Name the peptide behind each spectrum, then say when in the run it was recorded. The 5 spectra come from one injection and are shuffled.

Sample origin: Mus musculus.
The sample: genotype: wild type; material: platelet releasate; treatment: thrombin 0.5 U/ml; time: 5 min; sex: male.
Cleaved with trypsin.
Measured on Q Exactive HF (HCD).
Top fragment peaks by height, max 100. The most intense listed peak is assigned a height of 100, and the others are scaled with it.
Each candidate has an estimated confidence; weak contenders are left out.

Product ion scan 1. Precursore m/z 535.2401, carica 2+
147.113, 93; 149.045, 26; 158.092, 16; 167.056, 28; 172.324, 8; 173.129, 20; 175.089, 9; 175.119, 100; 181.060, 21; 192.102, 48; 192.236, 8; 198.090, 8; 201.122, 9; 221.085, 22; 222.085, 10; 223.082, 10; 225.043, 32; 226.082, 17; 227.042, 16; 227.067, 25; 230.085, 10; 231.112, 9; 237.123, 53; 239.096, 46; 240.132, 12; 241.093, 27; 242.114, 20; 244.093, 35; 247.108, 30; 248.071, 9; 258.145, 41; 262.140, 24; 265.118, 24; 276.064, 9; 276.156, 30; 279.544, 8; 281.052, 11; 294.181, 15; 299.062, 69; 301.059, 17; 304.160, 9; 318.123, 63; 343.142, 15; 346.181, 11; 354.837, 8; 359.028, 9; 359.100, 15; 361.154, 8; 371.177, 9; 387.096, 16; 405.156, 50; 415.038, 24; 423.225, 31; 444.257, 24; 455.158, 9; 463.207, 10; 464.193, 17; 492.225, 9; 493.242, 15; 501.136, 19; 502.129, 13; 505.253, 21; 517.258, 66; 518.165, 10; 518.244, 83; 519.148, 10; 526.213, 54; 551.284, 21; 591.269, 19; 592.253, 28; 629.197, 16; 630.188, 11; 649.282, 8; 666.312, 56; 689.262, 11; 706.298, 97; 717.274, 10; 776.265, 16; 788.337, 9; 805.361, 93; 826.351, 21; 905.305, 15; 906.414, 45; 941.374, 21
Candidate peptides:
1) YTVNQC[Carbamidomethyl]Q[Deamidated]R 90%
2) YTVNQ[Deamidated]C[Carbamidomethyl]QR 5%
Same sequence; the site is what is uncertain.
Fragment assignments (first sequence): y1 = 175.12, y5 = 706.30, y6 = 805.36, a2 = 237.12, y7 = 906.41, b2-18 = 247.11, y4 = 592.25, b2 = 265.12, y3 = 464.19, y1-17 = 158.09, y5-17 = 689.26, b3-18 = 346.18, y2 = 304.16, y6-17 = 788.34
RT: 24.5 min

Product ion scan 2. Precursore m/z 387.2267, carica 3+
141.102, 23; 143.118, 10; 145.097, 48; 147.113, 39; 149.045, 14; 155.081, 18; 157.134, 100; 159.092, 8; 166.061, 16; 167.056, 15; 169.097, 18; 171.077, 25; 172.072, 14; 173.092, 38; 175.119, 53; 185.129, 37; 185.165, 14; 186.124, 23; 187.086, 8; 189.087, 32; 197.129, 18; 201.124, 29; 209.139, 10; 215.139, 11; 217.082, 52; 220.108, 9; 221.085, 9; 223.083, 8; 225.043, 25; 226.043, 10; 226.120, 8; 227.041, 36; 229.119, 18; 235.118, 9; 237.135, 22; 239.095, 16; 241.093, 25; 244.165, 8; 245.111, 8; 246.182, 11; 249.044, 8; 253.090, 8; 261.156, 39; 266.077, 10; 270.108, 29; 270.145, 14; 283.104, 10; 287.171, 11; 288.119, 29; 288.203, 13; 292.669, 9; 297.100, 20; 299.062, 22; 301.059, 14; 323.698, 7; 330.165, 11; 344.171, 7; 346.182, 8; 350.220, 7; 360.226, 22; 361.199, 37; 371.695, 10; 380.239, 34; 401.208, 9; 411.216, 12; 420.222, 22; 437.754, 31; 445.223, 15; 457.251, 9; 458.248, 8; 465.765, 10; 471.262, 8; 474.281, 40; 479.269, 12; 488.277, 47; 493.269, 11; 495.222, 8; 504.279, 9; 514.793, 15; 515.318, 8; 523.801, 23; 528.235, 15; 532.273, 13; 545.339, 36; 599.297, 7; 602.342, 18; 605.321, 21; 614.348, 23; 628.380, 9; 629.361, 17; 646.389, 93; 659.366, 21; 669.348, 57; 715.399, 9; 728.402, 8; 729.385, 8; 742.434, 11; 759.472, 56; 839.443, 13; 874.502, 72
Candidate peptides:
1) LATDLTK[Carbamidomethyl]VNK 90%
Fragment assignments: a2 = 157.13, y5 = 646.39, y7 = 874.50, y6 = 759.47, y8^2 = 488.28, y1 = 147.11, y2 = 261.16, b2 = 185.13, y4 = 545.34, y6^2 = 380.24, y7^2 = 437.75, internal-ATD = 288.12, internal-ATD-18 = 270.11, y9^2 = 523.80, y3 = 360.23, y5-17 = 629.36, y9-18^2 = 514.79, y8-18^2 = 479.27, internal-TDL = 330.17, y5-18 = 628.38, b4 = 401.21, y5^2 = 323.70
RT: 33.8 min

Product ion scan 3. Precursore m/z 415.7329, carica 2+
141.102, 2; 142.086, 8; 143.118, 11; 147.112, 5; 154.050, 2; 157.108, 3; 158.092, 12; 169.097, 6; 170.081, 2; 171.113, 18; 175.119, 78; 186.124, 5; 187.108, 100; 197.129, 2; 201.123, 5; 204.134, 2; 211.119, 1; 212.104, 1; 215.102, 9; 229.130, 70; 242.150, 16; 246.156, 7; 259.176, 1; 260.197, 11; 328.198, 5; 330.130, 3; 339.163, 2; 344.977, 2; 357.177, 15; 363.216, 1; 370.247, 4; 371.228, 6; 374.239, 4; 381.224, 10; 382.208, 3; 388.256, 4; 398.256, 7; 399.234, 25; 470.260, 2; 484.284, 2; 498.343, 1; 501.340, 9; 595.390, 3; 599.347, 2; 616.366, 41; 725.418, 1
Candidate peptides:
1) DVDLQLK 99%
Fragment assignments: a2 = 187.11, y5 = 616.37, internal-DLQ = 357.18, y2 = 260.20, y4 = 501.34, b2 = 215.10, y3-17 = 371.23, y1 = 147.11, y3-18 = 370.25, y3 = 388.26, b3 = 330.13, internal-DLQL = 470.26
RT: 43.8 min

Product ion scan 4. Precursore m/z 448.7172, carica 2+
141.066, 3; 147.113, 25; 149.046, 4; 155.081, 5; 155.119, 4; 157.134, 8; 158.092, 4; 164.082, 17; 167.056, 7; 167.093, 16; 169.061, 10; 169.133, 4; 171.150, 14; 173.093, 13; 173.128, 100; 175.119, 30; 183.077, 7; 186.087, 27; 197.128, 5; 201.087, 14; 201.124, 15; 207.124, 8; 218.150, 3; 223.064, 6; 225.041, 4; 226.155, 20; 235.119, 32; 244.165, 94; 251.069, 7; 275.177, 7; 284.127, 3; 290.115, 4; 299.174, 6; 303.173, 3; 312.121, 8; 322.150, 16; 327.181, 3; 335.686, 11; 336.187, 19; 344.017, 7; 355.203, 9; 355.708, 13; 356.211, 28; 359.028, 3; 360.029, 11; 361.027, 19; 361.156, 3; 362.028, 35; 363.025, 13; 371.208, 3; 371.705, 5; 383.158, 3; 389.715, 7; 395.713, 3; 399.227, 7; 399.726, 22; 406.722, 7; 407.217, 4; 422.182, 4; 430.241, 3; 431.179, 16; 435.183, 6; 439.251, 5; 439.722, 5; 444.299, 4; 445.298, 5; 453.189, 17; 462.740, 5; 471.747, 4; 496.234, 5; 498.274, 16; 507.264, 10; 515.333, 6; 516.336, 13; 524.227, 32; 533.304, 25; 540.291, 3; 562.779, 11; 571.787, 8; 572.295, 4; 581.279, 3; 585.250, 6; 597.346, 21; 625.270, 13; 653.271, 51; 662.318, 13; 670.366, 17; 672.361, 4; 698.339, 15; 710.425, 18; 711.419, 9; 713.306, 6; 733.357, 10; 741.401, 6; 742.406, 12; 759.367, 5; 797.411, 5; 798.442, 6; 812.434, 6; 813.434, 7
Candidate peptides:
1) [Delta:H(2)C(2)]-HASMAEPK 85%
Fragment assignments: y2 = 244.17, b6 = 653.27, b2 = 235.12, b5 = 524.23, y1 = 147.11, y2-18 = 226.16, b4 = 453.19, b1 = 164.08, b3 = 322.15, y6 = 662.32, y7 = 733.36, a2 = 207.12, b4-18 = 435.18, a5 = 496.23, internal-ASM = 290.12, internal-ASMA = 361.16
RT: 26.8 min

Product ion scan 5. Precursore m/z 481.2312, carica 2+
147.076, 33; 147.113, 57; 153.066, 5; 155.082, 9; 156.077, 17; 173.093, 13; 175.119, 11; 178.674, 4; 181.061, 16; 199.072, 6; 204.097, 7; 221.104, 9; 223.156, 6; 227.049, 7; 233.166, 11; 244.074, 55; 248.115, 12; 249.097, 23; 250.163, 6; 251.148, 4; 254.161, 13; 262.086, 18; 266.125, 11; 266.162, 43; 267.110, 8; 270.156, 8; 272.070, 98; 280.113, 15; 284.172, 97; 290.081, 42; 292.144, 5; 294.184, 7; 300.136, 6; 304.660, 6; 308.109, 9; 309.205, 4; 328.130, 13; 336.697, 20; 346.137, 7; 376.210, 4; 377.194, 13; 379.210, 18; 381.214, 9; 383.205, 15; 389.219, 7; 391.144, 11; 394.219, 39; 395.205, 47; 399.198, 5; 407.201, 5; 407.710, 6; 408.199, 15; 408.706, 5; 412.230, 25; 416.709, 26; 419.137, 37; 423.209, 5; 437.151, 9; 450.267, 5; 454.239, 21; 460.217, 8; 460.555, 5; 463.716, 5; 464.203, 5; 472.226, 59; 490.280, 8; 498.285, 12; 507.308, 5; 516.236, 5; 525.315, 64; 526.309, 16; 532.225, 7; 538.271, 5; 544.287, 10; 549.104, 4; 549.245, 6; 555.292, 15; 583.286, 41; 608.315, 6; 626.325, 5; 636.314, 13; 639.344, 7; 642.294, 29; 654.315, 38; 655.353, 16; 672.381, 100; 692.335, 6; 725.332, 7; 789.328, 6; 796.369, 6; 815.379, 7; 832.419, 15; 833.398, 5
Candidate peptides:
1) EC[Carbamidomethyl]FLQHK 99%
Fragment assignments: y5 = 672.38, b2-18 = 272.07, y2 = 284.17, y4 = 525.32, prec-18^2 = 472.23, y1 = 147.11, y3-17 = 395.21, y2-18 = 266.16, b2 = 290.08, y3-18 = 394.22, b3-18 = 419.14, y6^2 = 416.71, y3 = 412.23, y5^2 = 336.70, a2 = 262.09, internal-LQH = 379.21, y5-17 = 655.35, y6-17^2 = 408.20, internal-C[Carbamidomethyl]F-28 = 280.11, y6 = 832.42, internal-QH = 266.13, b3 = 437.15, internal-C[Carbamidomethyl]F = 308.11, y6-17 = 815.38, b4-18 = 532.23, internal-FLQ = 389.22, y4-18 = 507.31
RT: 28.0 min